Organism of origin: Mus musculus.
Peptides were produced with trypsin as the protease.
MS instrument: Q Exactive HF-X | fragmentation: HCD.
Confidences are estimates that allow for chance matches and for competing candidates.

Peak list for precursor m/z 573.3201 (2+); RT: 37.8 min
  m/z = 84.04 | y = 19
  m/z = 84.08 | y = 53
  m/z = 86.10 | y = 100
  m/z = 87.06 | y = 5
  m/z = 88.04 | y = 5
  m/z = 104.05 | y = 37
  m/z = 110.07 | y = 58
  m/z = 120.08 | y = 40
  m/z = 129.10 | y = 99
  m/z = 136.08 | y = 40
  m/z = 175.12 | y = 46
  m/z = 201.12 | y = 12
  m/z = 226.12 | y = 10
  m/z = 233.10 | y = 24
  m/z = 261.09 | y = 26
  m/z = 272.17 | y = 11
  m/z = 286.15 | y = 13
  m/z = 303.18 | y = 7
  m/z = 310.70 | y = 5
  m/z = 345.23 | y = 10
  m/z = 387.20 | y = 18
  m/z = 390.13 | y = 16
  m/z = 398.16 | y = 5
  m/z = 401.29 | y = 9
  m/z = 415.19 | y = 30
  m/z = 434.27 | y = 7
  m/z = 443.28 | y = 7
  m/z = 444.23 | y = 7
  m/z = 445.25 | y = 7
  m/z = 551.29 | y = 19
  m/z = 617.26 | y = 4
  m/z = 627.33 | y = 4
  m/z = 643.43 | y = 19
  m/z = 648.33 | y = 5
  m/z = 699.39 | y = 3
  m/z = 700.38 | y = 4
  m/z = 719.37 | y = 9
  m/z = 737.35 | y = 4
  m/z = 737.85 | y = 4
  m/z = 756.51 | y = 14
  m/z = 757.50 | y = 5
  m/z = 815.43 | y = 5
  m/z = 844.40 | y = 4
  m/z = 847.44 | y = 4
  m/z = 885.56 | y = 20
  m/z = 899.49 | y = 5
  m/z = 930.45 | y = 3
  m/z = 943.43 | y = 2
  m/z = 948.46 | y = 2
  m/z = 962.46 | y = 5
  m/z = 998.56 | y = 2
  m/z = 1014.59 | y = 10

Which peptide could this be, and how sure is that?
MEEINKIIR
How sure: 0.99

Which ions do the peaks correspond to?
Imm-E-H2O (84.04), Imm-K-NH3 (84.08), Imm-L/I (86.10), Imm-N (87.06), Imm-M (104.05), y1 (175.12), a2 (233.10), b2 (261.09), b3 (390.13), y3 (401.29), y7-H2O^2 (434.27), y7^2 (443.28), b5 (617.26), y5 (643.43), y6 (756.51), y7 (885.56), y8 (1014.59)

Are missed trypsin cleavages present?
1 skipped, after K6.

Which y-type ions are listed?
y1, y3, y5, y6, y7 and y8.

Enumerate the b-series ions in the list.
b2, b3 and b5.